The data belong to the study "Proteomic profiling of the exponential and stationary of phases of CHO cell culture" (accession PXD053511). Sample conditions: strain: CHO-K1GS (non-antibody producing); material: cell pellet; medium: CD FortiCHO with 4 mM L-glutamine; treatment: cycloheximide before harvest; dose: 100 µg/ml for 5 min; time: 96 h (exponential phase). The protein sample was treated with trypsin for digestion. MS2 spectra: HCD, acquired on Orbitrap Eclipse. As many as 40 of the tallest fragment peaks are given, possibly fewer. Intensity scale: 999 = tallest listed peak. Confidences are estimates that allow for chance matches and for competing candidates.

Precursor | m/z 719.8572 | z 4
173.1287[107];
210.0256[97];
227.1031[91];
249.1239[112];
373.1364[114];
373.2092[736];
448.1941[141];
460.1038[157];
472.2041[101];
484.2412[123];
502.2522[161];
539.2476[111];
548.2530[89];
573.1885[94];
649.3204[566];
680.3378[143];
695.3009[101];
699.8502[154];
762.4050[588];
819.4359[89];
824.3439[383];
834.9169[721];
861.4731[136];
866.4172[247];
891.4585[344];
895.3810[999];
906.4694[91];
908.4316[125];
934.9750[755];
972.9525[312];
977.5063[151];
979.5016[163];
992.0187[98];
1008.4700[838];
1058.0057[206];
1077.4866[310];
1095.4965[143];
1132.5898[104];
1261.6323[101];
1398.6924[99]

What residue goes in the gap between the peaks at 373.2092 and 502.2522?
Observed difference: 129.0430. Matching residue: glutamate (E). Residue mass: 129.0426.

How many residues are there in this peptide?
It has 26 residues.

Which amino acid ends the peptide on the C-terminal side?
That is lysine (K).

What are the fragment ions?
y3 (373.2092), y4 (502.2522), y5 (649.3204), y6 (762.4050), y7 (861.4731), y10 (1132.5898), y11 (1261.6323), y12 (1398.6924), y12++ (699.8502), y15++ (834.9169), y16++ (891.4585), y17++ (934.9750), b6 (695.3009), b7 (824.3439), b8 (895.3810), b8++ (448.1941), b9 (1008.4700), b10 (1095.4965), b10++ (548.2530), b17++ (908.4316), b18++ (972.9525), b20++ (1058.0057), y4-H2O (484.2412), b10-H2O (1077.4866), b10-H2O++ (539.2476), internal EP (227.1031)

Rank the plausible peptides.
ALDHEEEALSLGNVHEAEAVLFEPEK
Match confidence: very strong

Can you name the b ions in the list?
b6, b7, b8, b9, b10, b17, b18 and b20.